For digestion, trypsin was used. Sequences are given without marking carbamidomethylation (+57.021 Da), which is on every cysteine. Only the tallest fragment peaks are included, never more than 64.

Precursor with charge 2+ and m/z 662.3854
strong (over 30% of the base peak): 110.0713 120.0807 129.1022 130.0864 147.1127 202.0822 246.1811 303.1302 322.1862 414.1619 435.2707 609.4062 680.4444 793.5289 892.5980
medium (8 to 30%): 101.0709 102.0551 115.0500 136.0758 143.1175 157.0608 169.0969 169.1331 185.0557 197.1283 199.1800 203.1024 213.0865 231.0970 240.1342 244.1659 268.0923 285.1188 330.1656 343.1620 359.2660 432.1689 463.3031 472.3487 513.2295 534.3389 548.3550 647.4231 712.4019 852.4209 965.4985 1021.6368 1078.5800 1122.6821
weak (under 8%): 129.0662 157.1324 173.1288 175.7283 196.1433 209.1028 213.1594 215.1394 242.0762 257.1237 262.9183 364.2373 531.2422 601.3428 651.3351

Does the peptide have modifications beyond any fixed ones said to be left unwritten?
None.

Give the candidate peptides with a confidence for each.
SNTEVLAHLIVK
P(correct): 0.99
Next best: nothing close

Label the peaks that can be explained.
ion	m/z
imm. E	102.06
imm. H	110.07
y1-H2O	129.10
y1-NH3	130.09
y1	147.11
b2-NH3	185.06
b2	202.08
internal TE-CO	203.10
internal AH	209.10
internal TE-H2O	213.09
internal VL	213.16
internal TE	231.10
y2	246.18
b3-H2O	285.12
b3	303.13
internal LAH	322.19
internal TEV	330.17
y3	359.27
b4-H2O	414.16
b4	432.17
internal LAHL	435.27
internal HLIV	463.30
y4	472.35
b5-H2O	513.23
b5	531.24
y5	609.41
y6	680.44
y7	793.53
b8	852.42
y8	892.60
b9	965.50
y9	1021.64
b10	1078.58
y10	1122.68